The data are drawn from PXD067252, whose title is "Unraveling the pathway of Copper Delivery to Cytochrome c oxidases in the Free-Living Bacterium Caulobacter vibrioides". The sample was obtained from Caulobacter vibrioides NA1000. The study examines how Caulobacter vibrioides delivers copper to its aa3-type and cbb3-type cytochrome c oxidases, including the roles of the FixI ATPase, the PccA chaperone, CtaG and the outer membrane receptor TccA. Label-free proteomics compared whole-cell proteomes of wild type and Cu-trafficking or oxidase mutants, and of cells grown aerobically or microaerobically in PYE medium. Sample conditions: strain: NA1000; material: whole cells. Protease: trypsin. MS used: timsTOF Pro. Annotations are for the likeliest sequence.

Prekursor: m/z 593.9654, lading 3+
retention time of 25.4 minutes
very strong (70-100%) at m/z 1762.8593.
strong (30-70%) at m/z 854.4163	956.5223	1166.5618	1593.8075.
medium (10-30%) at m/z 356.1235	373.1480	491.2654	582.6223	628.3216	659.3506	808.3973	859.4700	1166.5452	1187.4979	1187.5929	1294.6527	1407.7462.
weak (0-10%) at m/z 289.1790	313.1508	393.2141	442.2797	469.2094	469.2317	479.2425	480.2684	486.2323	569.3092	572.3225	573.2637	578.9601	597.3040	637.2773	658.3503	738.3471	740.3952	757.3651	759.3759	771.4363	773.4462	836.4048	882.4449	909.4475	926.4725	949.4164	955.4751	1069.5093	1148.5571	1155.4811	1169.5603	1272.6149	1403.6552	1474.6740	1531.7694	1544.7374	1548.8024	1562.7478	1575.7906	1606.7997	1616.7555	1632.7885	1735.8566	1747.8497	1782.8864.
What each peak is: {"internal PNT": 313.1508, "b3": 373.1480, "y9-H2O²⁺": 469.2317, "b4": 486.2323, "y5": 491.2654, "b5-NH3": 597.3040, "y6": 628.3216, "internal PEHMAA": 637.2773, "y7": 757.3651, "b7-NH3": 808.3973, "y8-H2O": 836.4048, "y8": 854.4163, "b8-NH3": 909.4475, "b8": 926.4725, "y9": 955.4751, "y10": 1069.5093, "y11-H2O": 1148.5571, "y11": 1166.5618, "b11-NH3": 1272.6149, "y12": 1294.6527, "b12-NH3": 1403.6552, "y13": 1407.7462, "b13-NH3": 1474.6740, "b14-H2O": 1544.7374, "b14": 1562.7478, "y15-H2O": 1575.7906, "y15": 1593.8075, "b15-NH3": 1616.7555}
Top hit: WGELKPNTPEHMAAAK (confidence 99%)
Modifications: none; Elemental formula: C79H122N22O23S; Monoisotopic mass: 1778.8774 Da; Precursor error: -1.7 ppm; Bond coverage: 11 of 15; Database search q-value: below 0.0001; Taxon: Caulobacter vibrioides